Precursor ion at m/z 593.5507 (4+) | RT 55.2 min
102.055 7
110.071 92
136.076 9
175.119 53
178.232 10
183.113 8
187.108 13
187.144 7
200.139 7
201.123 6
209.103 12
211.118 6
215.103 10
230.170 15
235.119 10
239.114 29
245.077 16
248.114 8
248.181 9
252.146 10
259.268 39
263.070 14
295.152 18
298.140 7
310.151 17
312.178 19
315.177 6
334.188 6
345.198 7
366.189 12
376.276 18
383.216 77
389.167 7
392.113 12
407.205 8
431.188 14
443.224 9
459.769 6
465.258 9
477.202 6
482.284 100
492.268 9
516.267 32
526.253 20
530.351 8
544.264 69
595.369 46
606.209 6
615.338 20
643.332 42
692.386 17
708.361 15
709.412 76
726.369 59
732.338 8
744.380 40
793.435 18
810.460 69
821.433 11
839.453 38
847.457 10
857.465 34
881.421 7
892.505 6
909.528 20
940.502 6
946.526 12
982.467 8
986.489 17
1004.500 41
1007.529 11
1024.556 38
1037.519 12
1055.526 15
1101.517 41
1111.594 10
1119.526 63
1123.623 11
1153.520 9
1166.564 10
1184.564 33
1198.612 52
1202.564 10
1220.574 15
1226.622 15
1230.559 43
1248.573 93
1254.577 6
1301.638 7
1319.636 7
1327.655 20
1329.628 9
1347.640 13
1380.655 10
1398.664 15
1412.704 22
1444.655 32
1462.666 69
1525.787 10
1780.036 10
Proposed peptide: HTAPHVTLM[Oxidation]DEVDVTNLVAHR - 99%
PTMs: oxidation on M9
Formula: C101H163N31O33S
Calculated monoisotopic mass: 2370.1750 Da
Precursor mass error: -0.6 ppm
Matched intensity: 78%
Bond coverage: 19 of 20
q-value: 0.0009
Protein: Dihydrolipoyllysine-residue acetyltransferase component of pyruvate dehydrogenase complex (pdhC, P21883)
Protein positions: 233-253
Measured neutral mass: 2370.174 Da
Annotated peaks: E immonium at 102.055, H immonium at 110.071, y1 at 175.119, internal VT-18 at 183.113, internal VD-28 at 187.108, internal VT at 201.123, internal AH at 209.103, a2 at 211.118, internal VD at 215.103, internal PH at 235.119, b2 at 239.114, internal DE at 245.077, internal M[Oxidation]D at 263.070, y2-17 at 295.152, b3 at 310.151, y2 at 312.178, internal PHV at 334.188, y3-17 at 366.189, y3 at 383.216, internal M[Oxidation]DE at 392.113, b4 at 407.205, y4-17 at 465.258, internal TLM[Oxidation]D at 477.202, y4 at 482.284, a5 at 516.267, b5-18 at 526.253, b5 at 544.264, y5 at 595.369, a6 at 615.338, b6 at 643.332, y6-17 at 692.386, y6 at 709.412, b7-18 at 726.369, b7 at 744.380, y7-17 at 793.435, y7 at 810.460, b8-18 at 839.453, b8 at 857.465, y8-17 at 892.505, y8 at 909.528, b9-64 at 940.502, b9-18 at 986.489, b9 at 1004.500, y9-17 at 1007.529, y9 at 1024.556, b10-64 at 1055.526, b10-18 at 1101.517, b10 at 1119.526, y10 at 1123.623, b11-64 at 1184.564, a11 at 1220.574, b11-18 at 1230.559, b11 at 1248.573, a12 at 1319.636, b12-18 at 1329.628, b12 at 1347.640, b13-64 at 1398.664, b13-18 at 1444.655, b13 at 1462.666

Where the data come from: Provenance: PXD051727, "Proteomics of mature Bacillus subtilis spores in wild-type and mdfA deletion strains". Sample organism: Bacillus subtilis PY79. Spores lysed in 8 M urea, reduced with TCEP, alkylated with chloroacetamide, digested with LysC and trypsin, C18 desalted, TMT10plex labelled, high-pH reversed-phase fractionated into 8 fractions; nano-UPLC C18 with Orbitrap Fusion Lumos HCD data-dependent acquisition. The protease used was trypsin.